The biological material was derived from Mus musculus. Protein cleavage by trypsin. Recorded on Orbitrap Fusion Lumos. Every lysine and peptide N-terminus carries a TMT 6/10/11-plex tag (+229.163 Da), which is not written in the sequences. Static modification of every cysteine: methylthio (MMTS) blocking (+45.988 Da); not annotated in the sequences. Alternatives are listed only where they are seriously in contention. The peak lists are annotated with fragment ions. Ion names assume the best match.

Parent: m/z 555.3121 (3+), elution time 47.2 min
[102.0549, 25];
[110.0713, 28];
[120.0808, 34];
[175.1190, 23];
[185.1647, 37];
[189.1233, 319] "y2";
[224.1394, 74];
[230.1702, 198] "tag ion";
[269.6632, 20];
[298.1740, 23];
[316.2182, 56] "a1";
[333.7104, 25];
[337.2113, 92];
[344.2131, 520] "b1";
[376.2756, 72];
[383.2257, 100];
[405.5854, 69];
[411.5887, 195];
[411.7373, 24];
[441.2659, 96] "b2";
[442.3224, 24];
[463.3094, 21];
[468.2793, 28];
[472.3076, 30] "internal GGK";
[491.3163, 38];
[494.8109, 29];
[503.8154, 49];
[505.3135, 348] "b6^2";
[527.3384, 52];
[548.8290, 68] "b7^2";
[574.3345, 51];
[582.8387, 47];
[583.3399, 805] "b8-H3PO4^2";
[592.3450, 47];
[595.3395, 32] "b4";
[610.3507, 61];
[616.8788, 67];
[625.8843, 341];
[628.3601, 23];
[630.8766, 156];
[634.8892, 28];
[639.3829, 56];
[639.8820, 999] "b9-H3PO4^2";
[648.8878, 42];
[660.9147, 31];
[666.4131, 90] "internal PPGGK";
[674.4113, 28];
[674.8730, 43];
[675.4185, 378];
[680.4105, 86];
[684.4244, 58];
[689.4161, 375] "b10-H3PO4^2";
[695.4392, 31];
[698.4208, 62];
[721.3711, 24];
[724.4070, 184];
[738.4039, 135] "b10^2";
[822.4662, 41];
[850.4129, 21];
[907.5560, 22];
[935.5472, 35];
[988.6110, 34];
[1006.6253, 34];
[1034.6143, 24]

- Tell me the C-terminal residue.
  Residue: glycine (G).

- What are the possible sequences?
  NPPGGKSS[Phospho]LVLG (prob. 0.90) / NPPGGKS[Phospho]SLVLG (prob. 0.10)
The site of the modification is ambiguous.

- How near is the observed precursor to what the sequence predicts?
  The calculated value is m/z 555.3110, and the resulting error is +2.0 ppm.

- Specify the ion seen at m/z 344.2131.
  For m/z 344.2131, the assignment is b1: the first residue (N), charge 1+.

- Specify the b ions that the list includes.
  b1, b2, b4, b6, b7 and b10.